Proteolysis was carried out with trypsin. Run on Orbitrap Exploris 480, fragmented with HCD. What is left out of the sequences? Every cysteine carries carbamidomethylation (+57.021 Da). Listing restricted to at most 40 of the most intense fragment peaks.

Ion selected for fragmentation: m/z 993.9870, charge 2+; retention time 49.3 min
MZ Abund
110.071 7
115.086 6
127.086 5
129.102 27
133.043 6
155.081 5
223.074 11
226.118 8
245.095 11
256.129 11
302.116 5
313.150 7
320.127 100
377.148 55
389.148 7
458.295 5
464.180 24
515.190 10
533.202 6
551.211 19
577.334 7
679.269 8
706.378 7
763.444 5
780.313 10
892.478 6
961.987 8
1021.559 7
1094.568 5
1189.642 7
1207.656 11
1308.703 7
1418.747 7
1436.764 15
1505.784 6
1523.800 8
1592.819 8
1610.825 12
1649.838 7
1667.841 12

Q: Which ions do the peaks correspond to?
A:
| m/z | ion |
|---|---|
| 223.074 | y2 |
| 320.127 | y3 |
| 377.148 | y4 |
| 464.180 | y5 |
| 551.211 | y6 |
| 679.269 | y7 |
| 780.313 | y8 |
| 892.478 | b8 |
| 1094.568 | b10 |
| 1207.656 | b11 |
| 1308.703 | b12 |
| 1436.764 | b13 |
| 1523.800 | b14 |
| 1610.825 | b15 |
| 1667.841 | b16 |
| 256.129 | y3-CH4SO |
| 302.116 | y3-H2O |
| 313.150 | y4-CH4SO |
| 533.202 | y6-H2O |
| 1189.642 | b11-H2O |
| 1418.747 | b13-H2O |
| 1505.784 | b14-H2O |
| 1592.819 | b15-H2O |
| 1649.838 | b16-H2O |
| 961.987 | prec-CH4SO^2 |
| 127.086 | int(GP-CO) |
| 155.081 | int(GP) |
| 245.095 | int(PM[+15.9949]) |
| 389.148 | int(SGPM[+15.9949]) |

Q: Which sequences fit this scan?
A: SVKFSTLETTLTQSSGPM[+15.9949]G
Confidence: 0.98

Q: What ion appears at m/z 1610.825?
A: m/z 1610.825 is due to b15, that is, the first 15 residues (SVKFSTLETTLTQSS), charge 1+.

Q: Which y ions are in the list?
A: y2, y3, y4, y5, y6, y7 and y8.

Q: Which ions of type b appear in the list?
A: b8, b10, b11, b12, b13, b14, b15 and b16.